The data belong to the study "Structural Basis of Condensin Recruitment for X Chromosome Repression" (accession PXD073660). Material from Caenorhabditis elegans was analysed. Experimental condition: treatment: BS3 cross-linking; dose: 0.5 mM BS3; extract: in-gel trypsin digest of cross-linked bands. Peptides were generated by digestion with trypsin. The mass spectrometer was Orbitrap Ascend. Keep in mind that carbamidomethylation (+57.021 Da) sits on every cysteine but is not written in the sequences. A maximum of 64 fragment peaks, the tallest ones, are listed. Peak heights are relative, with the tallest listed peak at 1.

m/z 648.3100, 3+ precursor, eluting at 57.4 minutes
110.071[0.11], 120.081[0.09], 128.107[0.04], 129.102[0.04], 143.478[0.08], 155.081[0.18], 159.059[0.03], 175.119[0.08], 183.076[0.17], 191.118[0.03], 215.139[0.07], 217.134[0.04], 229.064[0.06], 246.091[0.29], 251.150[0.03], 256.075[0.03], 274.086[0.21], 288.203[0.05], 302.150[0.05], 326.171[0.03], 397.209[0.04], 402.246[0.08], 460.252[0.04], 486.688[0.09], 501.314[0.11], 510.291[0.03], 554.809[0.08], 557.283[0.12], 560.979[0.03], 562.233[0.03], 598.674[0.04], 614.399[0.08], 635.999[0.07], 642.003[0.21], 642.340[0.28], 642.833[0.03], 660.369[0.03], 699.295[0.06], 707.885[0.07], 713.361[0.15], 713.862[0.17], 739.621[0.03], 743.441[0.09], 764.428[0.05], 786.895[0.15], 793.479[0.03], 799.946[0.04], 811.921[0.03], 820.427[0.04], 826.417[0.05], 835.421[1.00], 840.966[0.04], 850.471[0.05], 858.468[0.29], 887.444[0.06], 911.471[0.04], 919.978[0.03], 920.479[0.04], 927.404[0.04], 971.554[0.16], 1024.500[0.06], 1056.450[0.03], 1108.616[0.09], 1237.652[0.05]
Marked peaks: y1 (175.119), y3 (402.246), y4 (501.314), y5 (614.399), y6 (743.441), y7 (858.468), y8 (971.554), y9 (1108.616), y9^2 (554.809), y10 (1237.652), y12^2 (713.361), y13^2 (786.895), y14^2 (835.421), y14^3 (557.283), b2 (274.086), b8^2 (486.688), y14-H2O^2 (826.417), b2-H2O (256.075), a1 (159.059), a2 (246.091), int. HL (251.150), int. PFG (302.150), int. PFGME (562.233), int. PFGMEH (699.295), immonium H (110.071), immonium F (120.081), y12^2 M+1 (713.862)
Plausible peptides:
* (+26)-CSPFGMEHLDEIVVQR	0.85
Modified residues: an acetaldehyde adduct on the N-terminus; Monoisotopic mass: 1941.9077 Da; Precursor error: +0.2 ppm; Bonds covered: 12 of 15; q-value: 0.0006; Taxon: Caenorhabditis elegans; Residues whose order the peaks leave open: C1-S2, G5-M6, V14-Q15